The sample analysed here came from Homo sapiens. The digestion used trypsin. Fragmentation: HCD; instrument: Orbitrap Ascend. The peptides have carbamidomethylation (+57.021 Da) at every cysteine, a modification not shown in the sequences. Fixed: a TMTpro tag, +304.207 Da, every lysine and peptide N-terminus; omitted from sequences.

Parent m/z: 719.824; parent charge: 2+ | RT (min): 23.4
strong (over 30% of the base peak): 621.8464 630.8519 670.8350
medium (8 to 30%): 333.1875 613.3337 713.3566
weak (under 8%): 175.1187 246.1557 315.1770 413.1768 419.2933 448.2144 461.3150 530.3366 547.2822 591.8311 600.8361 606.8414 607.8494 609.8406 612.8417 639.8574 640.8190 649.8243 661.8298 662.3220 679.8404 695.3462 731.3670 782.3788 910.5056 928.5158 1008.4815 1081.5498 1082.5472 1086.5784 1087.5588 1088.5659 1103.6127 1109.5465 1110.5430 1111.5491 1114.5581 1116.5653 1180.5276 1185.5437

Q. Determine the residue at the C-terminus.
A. Arginine, symbol R.

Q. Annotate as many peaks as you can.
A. 175.1187 y1; 246.1557 y2; 333.1875 y3; 448.2144 y4; 547.2822 y5; 461.3150 b1; 315.1770 y3-H2O; 713.3566 y7-H3PO4; 530.3366 b2-H3PO4; 1008.4815 b6-H3PO4; 670.8350 precursor-H3PO4^2+

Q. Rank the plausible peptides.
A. RS(ph)PS(ph)VDSAR, probability 98%

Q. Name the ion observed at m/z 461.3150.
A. The peak at m/z 461.3150 is the ion b1, which here means the first residue (R), charge 1+.

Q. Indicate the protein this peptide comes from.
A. Splicing regulator ARVCF (ARVCF, O00192), residues 342 to 350.